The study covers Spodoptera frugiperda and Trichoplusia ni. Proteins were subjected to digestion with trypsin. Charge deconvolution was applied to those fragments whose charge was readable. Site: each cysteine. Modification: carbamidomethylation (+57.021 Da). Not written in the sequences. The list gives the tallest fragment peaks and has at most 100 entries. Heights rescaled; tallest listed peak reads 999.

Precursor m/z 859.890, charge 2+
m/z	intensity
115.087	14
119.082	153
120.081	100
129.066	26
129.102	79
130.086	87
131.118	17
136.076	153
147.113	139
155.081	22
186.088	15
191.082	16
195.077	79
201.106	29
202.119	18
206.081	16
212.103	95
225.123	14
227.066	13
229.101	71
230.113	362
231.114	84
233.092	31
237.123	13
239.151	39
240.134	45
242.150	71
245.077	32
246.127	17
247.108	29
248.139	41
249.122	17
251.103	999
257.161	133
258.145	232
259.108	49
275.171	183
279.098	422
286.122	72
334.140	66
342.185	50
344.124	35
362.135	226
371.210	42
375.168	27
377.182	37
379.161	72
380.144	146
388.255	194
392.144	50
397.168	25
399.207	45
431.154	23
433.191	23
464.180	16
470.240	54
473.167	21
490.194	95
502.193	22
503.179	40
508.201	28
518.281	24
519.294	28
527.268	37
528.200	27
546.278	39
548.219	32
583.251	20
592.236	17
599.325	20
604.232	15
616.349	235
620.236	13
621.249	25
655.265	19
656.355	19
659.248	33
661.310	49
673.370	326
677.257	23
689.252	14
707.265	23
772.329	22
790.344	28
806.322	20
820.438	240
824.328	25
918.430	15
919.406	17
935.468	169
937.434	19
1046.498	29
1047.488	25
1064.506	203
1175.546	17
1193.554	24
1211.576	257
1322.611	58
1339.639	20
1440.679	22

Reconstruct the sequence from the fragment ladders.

The precursor ion (m/z 859.890, charge 2+) has a neutral mass of 1717.765 Da.

We read the y series from the C-terminus, starting from water plus a proton (19.018):
y1 147.113: +128.095 = K
y2 275.171: +128.058 = Q
y3 388.255: +113.084 = L/I
y4 519.294: +131.039 = M
y5 616.349: +97.055 = P
y6 673.370: +57.021 = G
y7 820.438: +147.068 = F
y8 935.468: +115.030 = D
y9 1064.506: +129.038 = E
y10 1211.576: +147.070 = F
y11 1339.639: +128.063 = Q
y12 1440.679: +101.040 = T
What is left from the last y ion to MH+: 278.09 = possibly D + Y, or F + M, or M + M(+15.99) (order not shown)

Beginning at a proton (1.007), read the b ions from the N-terminus:
b2 279.098: +278.091 = possibly D + Y, or F + M, or M + M(+15.99) (order not shown)
b3 380.144: +101.046 = T
b4 508.201: +128.057 = Q
b5 655.265: +147.064 = F

Together the steps give <gap 278.091>TQFEDFGPMLQK, with each open stretch written as its mass. Read L as L or I.

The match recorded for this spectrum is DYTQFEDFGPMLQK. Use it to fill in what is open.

The gap of 278.091 is DY, calculated 278.090.
Whole peptide: calculated 1717.766 Da, measured 1717.765.

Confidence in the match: almost certain
Peak assignments: 120.08: immonium F, 129.10: y1-H2O, 130.09: y1-NH3, 136.08: immonium Y, 147.11: y1, 155.08: internal-GP, 201.11: internal-PM-CO, 202.12: internal-TQ-CO, 212.10: internal-TQ-H2O, 227.07: internal-ED-H2O, 229.10: internal-PM, 230.11: internal-TQ, 242.15: internal-LQ, 245.08: internal-ED, 251.10: a2, 257.16: y2-H2O, 258.15: y2-NH3, 275.17: y2, 279.10: b2, 286.12: internal-GPM, 342.19: internal-PML, 362.14: b3-H2O, 377.18: internal-TQF, 380.14: b3, 388.26: y3, 392.14: internal-FED, 399.21: internal-GPML, 433.19: internal-FGPM, 470.24: internal-PMLQ, 490.19: b4-H2O, 508.20: b4, 519.29: y4, 599.33: y5-NH3, 616.35: y5, 655.27: b5, 661.31: y11-H2O^2, 673.37: y6, 820.44: y7, 918.43: y8-NH3, 935.47: y8, 1046.50: y9-H2O, 1047.49: y9-NH3, 1064.51: y9, 1193.55: y10-H2O, 1211.58: y10, 1322.61: y11-NH3, 1339.64: y11, 1440.68: y12